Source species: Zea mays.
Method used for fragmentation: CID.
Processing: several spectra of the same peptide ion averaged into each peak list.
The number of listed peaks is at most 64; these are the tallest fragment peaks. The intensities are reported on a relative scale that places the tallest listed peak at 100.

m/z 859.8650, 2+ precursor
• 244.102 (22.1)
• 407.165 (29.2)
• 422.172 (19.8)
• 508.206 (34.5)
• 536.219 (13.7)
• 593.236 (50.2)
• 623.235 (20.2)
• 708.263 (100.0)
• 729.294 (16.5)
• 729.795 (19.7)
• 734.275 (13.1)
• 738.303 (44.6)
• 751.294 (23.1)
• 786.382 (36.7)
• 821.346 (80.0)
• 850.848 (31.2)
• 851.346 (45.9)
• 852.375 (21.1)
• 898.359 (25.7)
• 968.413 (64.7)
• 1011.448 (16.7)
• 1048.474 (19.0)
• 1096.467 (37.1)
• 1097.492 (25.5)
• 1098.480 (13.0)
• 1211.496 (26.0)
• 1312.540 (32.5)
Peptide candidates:
1. GWYTDQFLDGNC[+57.0215]SR | 0.99
Molecular formula: C74H103N21O25S; Calculated mass: 1717.7155 Da; Intensity explained: 87%; Order taken from the database: G1-W2, C12-R14
Assignments: [(244.102, "b(2)"), (407.165, "b(3)"), (422.172, "y(3)"), (508.206, "b(4)"), (536.219, "y(4)"), (593.236, "y(5)"), (623.235, "b(5)"), (708.263, "y(6)"), (729.294, "y(12)-H2O++"), (729.795, "y(12)-NH3++"), (734.275, "b(6)-NH3"), (738.303, "y(12)++"), (751.294, "b(6)"), (821.346, "y(7)"), (850.848, "parent-H2O++"), (851.346, "parent-NH3++"), (898.359, "b(7)"), (968.413, "y(8)"), (1011.448, "b(8)"), (1096.467, "y(9)"), (1211.496, "y(10)"), (1312.540, "y(11)")]